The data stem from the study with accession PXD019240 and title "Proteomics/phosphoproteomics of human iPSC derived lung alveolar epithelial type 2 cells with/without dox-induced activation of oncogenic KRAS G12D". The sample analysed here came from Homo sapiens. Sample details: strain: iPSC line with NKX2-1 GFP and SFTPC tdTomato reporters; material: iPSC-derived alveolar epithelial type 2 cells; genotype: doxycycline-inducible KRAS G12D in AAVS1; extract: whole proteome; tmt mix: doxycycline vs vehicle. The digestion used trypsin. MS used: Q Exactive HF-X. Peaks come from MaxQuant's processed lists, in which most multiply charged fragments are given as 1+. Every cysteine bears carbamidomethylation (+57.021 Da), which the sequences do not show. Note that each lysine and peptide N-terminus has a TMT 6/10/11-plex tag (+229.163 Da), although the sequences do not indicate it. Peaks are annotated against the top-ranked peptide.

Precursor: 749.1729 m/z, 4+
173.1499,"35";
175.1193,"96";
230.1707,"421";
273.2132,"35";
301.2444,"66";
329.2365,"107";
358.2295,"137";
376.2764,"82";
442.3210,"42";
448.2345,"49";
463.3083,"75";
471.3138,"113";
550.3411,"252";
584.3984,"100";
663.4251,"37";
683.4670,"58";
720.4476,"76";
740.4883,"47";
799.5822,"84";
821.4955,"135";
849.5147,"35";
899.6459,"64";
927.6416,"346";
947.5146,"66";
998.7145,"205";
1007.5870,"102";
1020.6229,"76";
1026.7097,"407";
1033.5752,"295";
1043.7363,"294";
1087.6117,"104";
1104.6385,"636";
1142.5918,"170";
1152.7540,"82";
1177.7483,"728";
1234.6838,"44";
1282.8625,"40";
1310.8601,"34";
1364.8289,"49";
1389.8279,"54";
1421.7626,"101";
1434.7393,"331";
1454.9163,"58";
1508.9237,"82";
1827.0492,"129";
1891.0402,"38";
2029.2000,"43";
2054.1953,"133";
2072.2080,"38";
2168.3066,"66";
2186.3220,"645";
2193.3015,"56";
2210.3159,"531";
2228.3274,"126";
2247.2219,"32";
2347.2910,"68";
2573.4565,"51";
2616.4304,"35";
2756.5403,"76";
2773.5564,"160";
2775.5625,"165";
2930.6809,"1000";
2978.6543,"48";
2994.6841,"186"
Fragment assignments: 175.1193 = y1; 1007.5870 = y6; 1104.6385 = y7; 1421.7626 = y10; 358.2295 = b1; 471.3138 = b2; 584.3984 = b3; 683.4670 = b4; 740.4883 = b5; 1310.8601 = b8; 2247.2219 = b16; 1087.6117 = y7-NH3; 720.4476 = b9-H2O(2+); 1508.9237 = b10-CH4SO; 1033.5752 = b15-H2O(2+); 1282.8625 = a8; 230.1707 = whole tag
Ranking:
1. QLIVGVNKM[Oxidation]DSTEPPYSQKR (prob. 99%)
Modified residues: oxidation on M9
Molecular formula: C123[13C]12H224N31[15N]3O39S
Calculated monoisotopic mass: 2992.6624 Da
Precursor error: +0.0 ppm
Bond coverage: 11 of 19
Measured neutral mass: 2992.662 Da